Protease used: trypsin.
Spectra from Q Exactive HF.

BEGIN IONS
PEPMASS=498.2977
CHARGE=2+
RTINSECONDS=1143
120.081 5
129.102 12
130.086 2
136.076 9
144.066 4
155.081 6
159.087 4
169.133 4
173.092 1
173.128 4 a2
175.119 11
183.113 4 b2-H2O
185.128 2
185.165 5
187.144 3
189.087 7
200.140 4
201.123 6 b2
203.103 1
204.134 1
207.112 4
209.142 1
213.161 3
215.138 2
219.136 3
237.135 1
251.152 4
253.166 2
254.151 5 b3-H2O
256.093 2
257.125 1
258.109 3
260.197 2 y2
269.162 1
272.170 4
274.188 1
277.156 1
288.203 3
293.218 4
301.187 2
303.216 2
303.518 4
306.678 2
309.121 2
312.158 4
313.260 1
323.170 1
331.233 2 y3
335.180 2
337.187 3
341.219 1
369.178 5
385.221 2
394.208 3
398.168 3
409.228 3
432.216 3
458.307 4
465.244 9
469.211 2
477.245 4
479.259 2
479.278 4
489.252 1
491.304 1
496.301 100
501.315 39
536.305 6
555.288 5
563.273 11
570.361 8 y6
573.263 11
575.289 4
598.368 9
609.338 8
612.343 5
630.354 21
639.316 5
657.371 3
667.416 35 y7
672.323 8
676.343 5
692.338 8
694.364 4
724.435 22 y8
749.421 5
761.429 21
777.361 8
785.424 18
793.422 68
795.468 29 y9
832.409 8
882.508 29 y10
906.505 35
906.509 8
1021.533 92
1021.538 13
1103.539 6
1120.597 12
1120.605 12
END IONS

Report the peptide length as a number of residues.
The peptide has 11 residues.

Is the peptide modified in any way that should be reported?
Negative.

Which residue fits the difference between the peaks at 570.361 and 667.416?
A difference of 97.055 is observed; it matches proline (P), residue mass 97.053.

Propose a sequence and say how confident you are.
LSAGPPAAAKL
Estimated probability: 99%
Also possible: -